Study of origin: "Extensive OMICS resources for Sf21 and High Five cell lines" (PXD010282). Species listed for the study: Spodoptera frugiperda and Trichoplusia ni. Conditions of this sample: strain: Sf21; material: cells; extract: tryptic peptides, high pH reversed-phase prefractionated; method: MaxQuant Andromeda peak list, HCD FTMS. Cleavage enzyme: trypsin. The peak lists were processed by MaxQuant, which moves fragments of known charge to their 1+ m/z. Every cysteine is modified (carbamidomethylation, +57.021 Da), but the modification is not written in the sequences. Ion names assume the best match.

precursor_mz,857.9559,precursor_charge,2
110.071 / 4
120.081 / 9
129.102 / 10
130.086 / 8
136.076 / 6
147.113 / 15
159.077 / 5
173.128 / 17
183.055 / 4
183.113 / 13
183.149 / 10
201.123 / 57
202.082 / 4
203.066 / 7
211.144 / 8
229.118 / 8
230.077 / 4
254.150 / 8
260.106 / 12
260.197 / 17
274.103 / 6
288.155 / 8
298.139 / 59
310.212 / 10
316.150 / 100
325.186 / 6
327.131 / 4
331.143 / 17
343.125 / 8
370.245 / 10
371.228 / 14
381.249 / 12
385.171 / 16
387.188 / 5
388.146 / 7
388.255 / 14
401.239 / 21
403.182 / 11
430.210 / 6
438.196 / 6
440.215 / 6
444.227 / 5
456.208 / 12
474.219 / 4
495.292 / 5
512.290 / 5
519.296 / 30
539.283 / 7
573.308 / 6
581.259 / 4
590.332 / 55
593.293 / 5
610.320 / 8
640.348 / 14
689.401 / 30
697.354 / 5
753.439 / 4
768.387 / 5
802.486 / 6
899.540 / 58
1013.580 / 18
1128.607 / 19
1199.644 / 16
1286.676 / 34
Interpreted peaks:
  147.113 y1
  260.197 y2
  388.255 y3
  519.296 y4
  590.332 y5
  689.401 y6
  802.486 y7
  899.540 y8
  1013.580 y9
  1128.607 y10
  1199.644 y11
  1286.676 y12
  201.123 b2
  316.150 b3
  129.102 y1-H2O
  130.086 y1-NH3
  370.245 y3-H2O
  371.228 y3-NH3
  573.308 y5-NH3
  183.113 b2-H2O
  298.139 b3-H2O
  173.128 a2
  288.155 a3
  159.077 SA internal
  183.149 PI-CO internal
  202.082 DN-CO internal
  203.066 SD internal
  211.144 PI internal
  229.118 DI internal
  230.077 DN internal
  260.106 MQ internal
  274.103 SAD internal
  310.212 PIV internal
  325.186 NPI internal
  327.131 DNP internal
  331.143 AMQ internal
  381.249 PIVA internal
  387.188 DISA internal
  388.146 SADN internal
  403.182 SDIS internal
  430.210 VAMQ internal
  440.215 DNPI internal
  444.227 AMQI internal
  512.290 PIVAM internal
  640.348 PIVAMQ internal
Putative peptide: ISDISADNPIVAMQIK
Confidence: 99%
PTMs: none
Intensity explained: 85%
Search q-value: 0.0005
Precursor neutral mass: 1713.897 Da
Residues whose order the peaks leave open: I1-S2